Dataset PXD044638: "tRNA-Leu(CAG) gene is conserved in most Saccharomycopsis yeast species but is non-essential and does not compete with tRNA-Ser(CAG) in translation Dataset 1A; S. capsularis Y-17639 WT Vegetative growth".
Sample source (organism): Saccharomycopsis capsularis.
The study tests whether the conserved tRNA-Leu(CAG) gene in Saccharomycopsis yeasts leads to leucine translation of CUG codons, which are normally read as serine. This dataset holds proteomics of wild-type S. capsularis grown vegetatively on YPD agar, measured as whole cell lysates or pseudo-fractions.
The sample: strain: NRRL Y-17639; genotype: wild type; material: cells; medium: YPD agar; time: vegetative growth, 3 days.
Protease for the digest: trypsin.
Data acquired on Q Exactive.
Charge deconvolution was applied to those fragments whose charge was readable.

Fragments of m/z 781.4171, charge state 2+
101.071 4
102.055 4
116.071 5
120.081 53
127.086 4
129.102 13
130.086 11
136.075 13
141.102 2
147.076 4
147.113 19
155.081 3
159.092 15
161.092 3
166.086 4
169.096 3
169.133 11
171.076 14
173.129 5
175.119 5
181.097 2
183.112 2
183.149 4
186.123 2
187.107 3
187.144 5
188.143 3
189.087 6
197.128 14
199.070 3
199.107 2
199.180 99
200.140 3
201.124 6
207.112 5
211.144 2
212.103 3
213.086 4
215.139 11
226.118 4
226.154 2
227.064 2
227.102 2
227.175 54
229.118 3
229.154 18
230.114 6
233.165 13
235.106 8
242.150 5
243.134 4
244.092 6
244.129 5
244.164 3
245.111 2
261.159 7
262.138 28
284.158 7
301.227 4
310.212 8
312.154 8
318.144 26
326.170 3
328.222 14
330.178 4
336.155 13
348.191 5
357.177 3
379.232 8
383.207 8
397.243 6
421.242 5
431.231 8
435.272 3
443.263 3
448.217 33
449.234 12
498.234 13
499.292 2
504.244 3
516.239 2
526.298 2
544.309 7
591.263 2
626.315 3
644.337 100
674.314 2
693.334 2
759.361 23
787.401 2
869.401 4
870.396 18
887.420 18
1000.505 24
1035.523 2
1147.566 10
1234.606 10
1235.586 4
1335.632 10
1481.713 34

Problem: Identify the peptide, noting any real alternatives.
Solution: LLTSFIQDPVWDK
Confidence: confident, 99%

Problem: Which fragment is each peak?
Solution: immonium Q at 101.071 | immonium F at 120.081 | y1-H2O at 129.102 | y1-NH3 at 130.086 | y1 at 147.113 | immonium W at 159.092 | internal-TS-CO at 161.092 | internal-PV-CO at 169.133 | internal-TS-H2O at 171.076 | internal-LT-CO at 187.144 | internal-TS at 189.087 | internal-PV at 197.128 | a2 at 199.180 | internal-SF-CO at 207.112 | internal-DP at 213.086 | internal-LT at 215.139 | b2 at 227.175 | internal-FI-CO at 233.165 | internal-SF at 235.106 | internal-IQ at 242.150 | internal-QD at 244.092 | y2-H2O at 244.129 | y2-NH3 at 245.111 | internal-FI at 261.159 | y2 at 262.138 | b3-H2O at 310.212 | internal-DPV at 312.154 | internal-TSF-H2O at 318.144 | b3 at 328.222 | internal-SFI-H2O at 330.178 | internal-TSF at 336.155 | internal-SFI at 348.191 | internal-IQD at 357.177 | internal-PVW at 383.207 | b4-H2O at 397.243 | y3 at 448.217 | internal-LTSF at 449.234 | internal-DPVW at 498.234 | internal-FIQD at 504.244 | b5-H2O at 544.309 | y5 at 644.337 | y6 at 759.361 | y7-NH3 at 870.396 | y7 at 887.420 | y8 at 1000.505 | y9 at 1147.566 | y10 at 1234.606

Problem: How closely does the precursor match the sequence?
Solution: +0.5 ppm, based on a calculated m/z of 781.4167.